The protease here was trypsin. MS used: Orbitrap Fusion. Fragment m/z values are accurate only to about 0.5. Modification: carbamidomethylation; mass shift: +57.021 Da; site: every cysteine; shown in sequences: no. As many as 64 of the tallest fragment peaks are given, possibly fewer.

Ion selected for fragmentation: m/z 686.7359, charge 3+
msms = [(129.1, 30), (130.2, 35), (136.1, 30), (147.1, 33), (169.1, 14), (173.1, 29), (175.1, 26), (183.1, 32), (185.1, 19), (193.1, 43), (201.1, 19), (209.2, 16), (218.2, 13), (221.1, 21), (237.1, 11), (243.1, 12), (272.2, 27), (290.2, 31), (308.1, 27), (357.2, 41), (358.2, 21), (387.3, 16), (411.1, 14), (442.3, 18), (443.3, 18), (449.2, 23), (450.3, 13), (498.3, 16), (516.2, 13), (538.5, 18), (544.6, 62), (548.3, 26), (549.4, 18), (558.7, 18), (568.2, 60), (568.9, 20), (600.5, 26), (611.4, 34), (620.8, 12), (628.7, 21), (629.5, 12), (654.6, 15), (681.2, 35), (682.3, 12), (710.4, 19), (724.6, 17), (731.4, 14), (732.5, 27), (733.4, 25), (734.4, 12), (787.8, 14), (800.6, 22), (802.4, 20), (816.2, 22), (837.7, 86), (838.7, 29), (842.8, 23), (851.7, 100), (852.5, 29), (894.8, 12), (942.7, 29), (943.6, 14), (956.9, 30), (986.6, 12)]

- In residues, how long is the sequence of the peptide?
  Residue count: 20.

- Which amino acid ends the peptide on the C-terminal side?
  Lysine, i.e. K.

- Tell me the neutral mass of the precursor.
  2057.186 Da, i.e. (m/z − 1.00728) × 3.

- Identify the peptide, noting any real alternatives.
  RGGGVALLLSNIREHGAPIK
Estimated probability: 0.99

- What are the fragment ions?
  y1: 147.1
y3: 357.2
y17^2: 894.8
b3^2: 136.1
b6: 498.3
b9: 837.7
b13^2: 654.6
b15^2: 787.8
b16^2: 816.2
b17^2: 851.7
b19^2: 956.9
a1 or y1-H2O: 129.1
b16^3 or y15^3: 544.6
y10^2 or b17^3: 568.2
b7 or y11^2: 611.4
b8 or y13^2: 724.6
b9+i: 838.7

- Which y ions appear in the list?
  y1, y3 and y17.

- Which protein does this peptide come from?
  Ribonucleoside-diphosphate reductase subunit alpha 1 (nrdE1, P0CG99), residues 211 to 230.

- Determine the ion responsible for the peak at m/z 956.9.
  m/z 956.9 is identified as b19^2, representing the first 19 residues (RGGGVALLLSNIREHGAPI), charge 2+.